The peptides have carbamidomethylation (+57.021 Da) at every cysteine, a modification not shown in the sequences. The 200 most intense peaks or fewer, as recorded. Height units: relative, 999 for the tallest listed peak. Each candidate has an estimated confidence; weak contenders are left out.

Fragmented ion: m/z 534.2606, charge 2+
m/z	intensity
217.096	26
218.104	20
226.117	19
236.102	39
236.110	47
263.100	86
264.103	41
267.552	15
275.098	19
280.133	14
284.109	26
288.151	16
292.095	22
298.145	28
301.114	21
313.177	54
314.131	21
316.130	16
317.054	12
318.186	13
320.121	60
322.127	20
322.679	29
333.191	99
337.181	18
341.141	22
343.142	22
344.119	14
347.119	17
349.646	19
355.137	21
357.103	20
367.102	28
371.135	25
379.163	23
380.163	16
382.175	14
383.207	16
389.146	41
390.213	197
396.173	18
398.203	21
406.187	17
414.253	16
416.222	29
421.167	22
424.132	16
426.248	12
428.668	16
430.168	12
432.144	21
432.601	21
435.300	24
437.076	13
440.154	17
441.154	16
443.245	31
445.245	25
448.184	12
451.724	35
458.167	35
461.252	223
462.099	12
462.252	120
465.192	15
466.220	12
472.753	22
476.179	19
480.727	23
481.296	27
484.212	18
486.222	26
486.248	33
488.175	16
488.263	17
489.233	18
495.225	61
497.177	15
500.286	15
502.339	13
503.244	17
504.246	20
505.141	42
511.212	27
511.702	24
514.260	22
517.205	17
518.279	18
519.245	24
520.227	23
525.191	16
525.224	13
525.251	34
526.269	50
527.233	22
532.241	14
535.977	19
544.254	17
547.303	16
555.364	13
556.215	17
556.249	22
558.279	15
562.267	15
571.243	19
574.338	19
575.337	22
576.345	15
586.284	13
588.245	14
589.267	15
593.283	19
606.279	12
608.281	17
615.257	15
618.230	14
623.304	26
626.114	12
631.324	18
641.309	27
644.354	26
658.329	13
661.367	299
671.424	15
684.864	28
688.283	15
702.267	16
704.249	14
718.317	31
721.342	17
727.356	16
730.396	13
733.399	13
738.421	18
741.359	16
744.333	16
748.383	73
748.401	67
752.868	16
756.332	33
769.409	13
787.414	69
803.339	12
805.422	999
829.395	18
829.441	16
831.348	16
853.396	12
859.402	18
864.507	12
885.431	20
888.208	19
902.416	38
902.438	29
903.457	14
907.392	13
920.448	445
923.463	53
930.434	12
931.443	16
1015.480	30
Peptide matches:
#1 FDGSSIAGWK (99%)
Chemical formula: C49H70N12O15
Calculated mass: 1066.5084 Da
Mass error: -1.6 ppm
Explained intensity: 50%
Cleavages seen: 8 of 9
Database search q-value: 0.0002
Protein: Glutamine synthetase (glnA, A0A0H3C9D7)
Location: 51-60
Protein's organism: Caulobacter vibrioides
Neutral mass: 1066.507 Da
Residues the ladder does not order: W9-K10
Matched peaks: b2 263.100, b3 320.121, y6-NH3^2 322.679, y2 333.191, int. DGSS 347.119, b4-H2O 389.146, y3 390.213, y9-H2O^2 451.724, y4 461.252, y4+i 462.252, b5-H2O 476.179, precursor-H2O^2 525.251, y5 574.338, b6-H2O 589.267, y6 661.367, y7-H2O 730.396, y7 748.401, y8-H2O 787.414, y8 805.422, y9-H2O 902.438, y9 920.448

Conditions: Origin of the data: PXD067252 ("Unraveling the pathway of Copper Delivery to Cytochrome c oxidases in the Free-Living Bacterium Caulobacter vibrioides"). The sample was taken from Caulobacter vibrioides NA1000. Sample conditions: strain: NA1000; material: whole cells. Peptides were generated by digestion with trypsin. Instrument for these spectra: timsTOF Pro.